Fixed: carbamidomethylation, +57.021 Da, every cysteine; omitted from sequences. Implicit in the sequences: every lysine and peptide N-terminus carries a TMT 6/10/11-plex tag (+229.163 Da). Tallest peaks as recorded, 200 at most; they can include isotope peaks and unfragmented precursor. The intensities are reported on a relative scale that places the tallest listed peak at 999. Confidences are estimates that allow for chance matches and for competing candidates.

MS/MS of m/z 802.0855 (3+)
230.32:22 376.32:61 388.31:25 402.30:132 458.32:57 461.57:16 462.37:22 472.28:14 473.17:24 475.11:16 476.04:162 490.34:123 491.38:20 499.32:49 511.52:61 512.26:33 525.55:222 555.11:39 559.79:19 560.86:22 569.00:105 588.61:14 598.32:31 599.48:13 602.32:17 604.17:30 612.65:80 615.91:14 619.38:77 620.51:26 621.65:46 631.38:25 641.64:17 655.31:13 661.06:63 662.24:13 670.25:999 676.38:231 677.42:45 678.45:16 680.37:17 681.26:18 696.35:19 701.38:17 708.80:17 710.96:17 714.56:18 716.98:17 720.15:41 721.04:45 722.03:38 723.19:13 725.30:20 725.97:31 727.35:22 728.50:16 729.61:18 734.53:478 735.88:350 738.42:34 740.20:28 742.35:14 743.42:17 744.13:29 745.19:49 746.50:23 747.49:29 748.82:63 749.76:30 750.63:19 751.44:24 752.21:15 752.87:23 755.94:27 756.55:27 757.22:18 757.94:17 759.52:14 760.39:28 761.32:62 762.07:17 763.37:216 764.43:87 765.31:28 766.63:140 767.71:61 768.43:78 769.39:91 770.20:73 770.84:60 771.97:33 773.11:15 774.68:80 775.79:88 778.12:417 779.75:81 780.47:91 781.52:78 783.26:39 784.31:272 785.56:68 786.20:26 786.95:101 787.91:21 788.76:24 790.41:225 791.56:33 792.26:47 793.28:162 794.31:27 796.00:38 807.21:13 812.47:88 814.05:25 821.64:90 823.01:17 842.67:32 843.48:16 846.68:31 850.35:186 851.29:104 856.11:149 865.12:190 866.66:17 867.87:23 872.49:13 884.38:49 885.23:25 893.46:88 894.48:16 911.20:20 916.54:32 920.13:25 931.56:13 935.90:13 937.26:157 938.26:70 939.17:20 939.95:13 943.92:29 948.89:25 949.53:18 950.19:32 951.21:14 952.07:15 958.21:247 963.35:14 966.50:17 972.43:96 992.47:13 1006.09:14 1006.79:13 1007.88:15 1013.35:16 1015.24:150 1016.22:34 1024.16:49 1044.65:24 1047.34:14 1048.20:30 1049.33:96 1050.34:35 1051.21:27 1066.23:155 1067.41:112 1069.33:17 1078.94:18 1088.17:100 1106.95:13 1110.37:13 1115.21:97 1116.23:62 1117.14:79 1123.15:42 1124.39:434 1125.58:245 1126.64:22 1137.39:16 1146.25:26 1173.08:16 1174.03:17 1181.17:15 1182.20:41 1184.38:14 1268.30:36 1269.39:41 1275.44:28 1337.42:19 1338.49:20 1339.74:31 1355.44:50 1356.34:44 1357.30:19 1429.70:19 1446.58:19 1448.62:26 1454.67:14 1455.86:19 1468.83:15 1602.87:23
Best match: SKEFVSSDESSSGENK
Confidence: near certain
Alternative assignments: none close
Modified residues: only the fixed ones | Error: -1.1 ppm | Share of listed intensity explained: 45% | Backbone bonds with an ion: 13 of 15 | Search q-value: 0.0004 | Organism: Homo sapiens | Precursor neutral mass: 2403.235 Da | Order not fixed by the main ion series: K2-E3, S7-D8
Labelled peaks:
mz,ion
670.25,b8++
734.53,b9++
778.12,b10++
958.21,b14++
676.38,y4
525.55,b5++
763.37,y5
865.12,b12++
850.35,y6
476.04,b4++
937.26,y7
1066.23,y8
1015.24,b15++
856.11,b12-H2O++
402.30,b3++
490.34,y2
1067.41,y8 M+1
569.00,b6++
851.29,y6 M+1
1049.33,b5 or y8-NH3
769.39,b10-NH3++ or b10-H2O++
821.64,b11++
893.46,b13++
812.47,b11-H2O++
764.43,y5 M+1
619.38,y3
938.26,y7 M+1
376.32,y1
1355.44,y11
677.42,y4 M+1
1356.34,y11 M+1
620.51,y3 M+1
1044.65,y15++
491.38,y2 M+1

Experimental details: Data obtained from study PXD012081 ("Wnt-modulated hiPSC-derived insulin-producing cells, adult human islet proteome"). The sample derives from Homo sapiens. Sample details: run type: fraction series; material: hiPSC-derived pancreatic endocrine cells and adult pancreatic islets (mixed in TMT pool); extract: basic pH reversed-phase peptide fraction. Proteins were subjected to digestion with trypsin. Mass spectrometer Orbitrap Fusion, fragmentation CID. Expect fragment mass errors of up to 0.5 m/z.